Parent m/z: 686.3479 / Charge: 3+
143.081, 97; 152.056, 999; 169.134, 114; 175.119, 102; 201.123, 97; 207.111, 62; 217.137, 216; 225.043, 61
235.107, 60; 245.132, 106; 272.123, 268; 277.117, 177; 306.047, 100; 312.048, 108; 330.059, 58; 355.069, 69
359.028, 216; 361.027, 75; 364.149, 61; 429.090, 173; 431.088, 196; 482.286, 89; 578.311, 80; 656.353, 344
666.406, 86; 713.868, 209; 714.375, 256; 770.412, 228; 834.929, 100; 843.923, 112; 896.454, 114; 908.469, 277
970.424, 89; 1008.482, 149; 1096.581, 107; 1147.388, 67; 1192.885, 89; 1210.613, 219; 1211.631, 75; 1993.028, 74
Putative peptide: AAEVYAEINSLDDALAHVR - 99%
PTMs: none; Calculated mass: 2056.0225 Da; Intensity explained: 22%; Bonds covered: 9 of 18; Source protein: TolB protein (CCNA_00115, A0A0H3C2S9); Protein's organism: Caulobacter vibrioides; Stretches of unproven order: Y5-I8, S10-L11, A14-L15, A16-V18
Interpreted peaks: b(3) 272.123, y(11) 1210.613, y(8) 896.454, y(15)++ 843.923, y(10) 1096.581, y(1) 175.119, y(15)-H2O++ 834.929, b(2) 143.081, y(4) 482.286, y(6) 666.406, internal YAE 364.149

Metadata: organism=Caulobacter vibrioides NA1000. Recorded for this sample: strain: NA1000; material: cells; genotype: wild type; time: exponential phase; medium: PYE; extract: SCX fraction, IMAC phosphopeptide enrichment. The protein sample was treated with trypsin for digestion. Fragmentation by HCD; spectra measured on Q Exactive.